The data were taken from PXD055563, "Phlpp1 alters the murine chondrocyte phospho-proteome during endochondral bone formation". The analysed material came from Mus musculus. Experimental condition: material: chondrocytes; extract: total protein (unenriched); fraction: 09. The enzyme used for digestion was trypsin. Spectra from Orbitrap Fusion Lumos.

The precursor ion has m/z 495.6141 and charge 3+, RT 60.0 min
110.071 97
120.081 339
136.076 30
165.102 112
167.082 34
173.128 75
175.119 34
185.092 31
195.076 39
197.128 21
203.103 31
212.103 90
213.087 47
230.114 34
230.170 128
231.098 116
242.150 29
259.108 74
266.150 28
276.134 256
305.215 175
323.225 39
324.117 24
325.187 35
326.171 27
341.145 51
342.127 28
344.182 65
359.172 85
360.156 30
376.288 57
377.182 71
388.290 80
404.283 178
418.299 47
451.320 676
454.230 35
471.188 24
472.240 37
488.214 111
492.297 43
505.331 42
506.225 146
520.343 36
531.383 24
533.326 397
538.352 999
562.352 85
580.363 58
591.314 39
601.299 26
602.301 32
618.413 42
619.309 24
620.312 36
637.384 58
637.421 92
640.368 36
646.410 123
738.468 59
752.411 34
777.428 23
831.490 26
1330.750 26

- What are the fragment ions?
  451.320 y1 +K[TMTpro]; 538.352 y2 +S; 637.421 y3 +V; 738.468 y4 +T; 276.134 b2 +FQ; 377.182 b3 +T; 506.225 b4 +E; 619.309 b5 +I; 520.343 y2-18; 259.108 b2-17; 359.172 b3-18; 360.156 b3-17; 488.214 b4-18; 601.299 b5-18; 591.314 a5; 203.103 int TE-28; 212.103 int QT-18; 213.087 int TE-18; 230.114 int QT; 231.098 int TE; 242.150 int IQ; 326.171 int TEI-18; 344.182 int TEI; 472.240 int QTEI; 120.081 immonium F; 305.215 intact tag

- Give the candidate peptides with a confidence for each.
  FQTEIQTVSK[TMTpro]
How sure: 0.99

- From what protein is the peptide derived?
  Aspartate--tRNA ligase, cytoplasmic (Dars1, Q922B2), residues 321 to 330.

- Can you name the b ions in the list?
  b2, b3, b4 and b5.

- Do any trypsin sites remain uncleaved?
  No missed cleavages.